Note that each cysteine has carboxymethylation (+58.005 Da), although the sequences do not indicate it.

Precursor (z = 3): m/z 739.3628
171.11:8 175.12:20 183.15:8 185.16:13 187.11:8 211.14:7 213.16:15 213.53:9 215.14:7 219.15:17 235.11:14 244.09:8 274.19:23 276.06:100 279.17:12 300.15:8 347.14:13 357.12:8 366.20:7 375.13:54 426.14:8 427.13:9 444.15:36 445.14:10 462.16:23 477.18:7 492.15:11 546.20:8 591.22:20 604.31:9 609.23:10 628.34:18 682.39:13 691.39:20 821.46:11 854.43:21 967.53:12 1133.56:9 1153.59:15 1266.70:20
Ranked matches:
1) VFDNTCSSGGPGSNHALLLLR [0.60]
Ions assigned: {"y1+": 175.12, "a2+": 219.15}

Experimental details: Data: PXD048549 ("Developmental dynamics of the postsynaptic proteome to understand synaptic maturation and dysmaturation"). The study covers Callithrix jacchus and Mus musculus. Sample conditions: health: normal; time: adult; extract: postsynaptic density fraction. The protease here was trypsin. Spectra were recorded on Q Exactive HF-X using HCD fragmentation.